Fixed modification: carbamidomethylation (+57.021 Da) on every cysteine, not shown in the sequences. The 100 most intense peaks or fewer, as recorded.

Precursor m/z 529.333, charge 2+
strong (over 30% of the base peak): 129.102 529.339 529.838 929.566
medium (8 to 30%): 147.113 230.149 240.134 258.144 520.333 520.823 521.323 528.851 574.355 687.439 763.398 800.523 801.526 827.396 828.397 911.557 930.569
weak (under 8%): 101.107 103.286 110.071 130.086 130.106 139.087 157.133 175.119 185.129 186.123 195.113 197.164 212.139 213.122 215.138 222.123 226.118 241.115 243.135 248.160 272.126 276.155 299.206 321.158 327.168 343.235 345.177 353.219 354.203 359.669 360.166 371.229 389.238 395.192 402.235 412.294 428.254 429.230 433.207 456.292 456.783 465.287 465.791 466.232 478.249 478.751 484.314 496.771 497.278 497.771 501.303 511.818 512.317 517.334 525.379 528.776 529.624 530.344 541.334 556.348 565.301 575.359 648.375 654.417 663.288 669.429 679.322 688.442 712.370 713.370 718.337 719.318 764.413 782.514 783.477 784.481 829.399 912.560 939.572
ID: KEIIGKLEK [very high, 99%]
Mods: none
Formula: C48H88N12O14
Share of listed intensity explained: 55%
Backbone bonds with an ion: 8 of 8
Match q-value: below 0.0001
Measured neutral mass: 1056.651 Da
What each peak is:
147.113  y1
276.155  y2
389.238  y3
517.334  y4
574.355  y5
687.439  y6
800.523  y7
929.566  y8
465.287  y8^2+
258.144  b2
371.229  b3
484.314  b4
541.334  b5
669.429  b6
782.514  b7
911.557  b8
129.102  y1-18
130.086  y1-17
556.348  y5-18
240.134  b2-18
241.115  b2-17
353.219  b3-18
354.203  b3-17
101.107  a1
230.149  a2
343.235  a3
520.333  prec-18^2+
520.823  prec-17^2+
186.123  internal GK
215.138  internal EI-28
243.135  internal EI
299.206  internal IGK
412.294  internal IIGK
130.106  y1-18 13C
465.791  y8^2+ 13C
521.323  prec-17^2+ 13C
575.359  y5 13C
688.442  y6 13C
801.526  y7 13C
912.560  b8 13C
930.569  y8 13C
Probable co-eluting peptide: TKDFVAM[Oxidation]TK, charge 2, m/z 528.77; its peaks: y2 248.160, b3 345.177, y4 466.232, y5 565.301, y6 712.370, y7 827.396

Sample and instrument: Digestion protease: trypsin. Mass spectrometer Orbitrap Exploris 480, fragmentation HCD.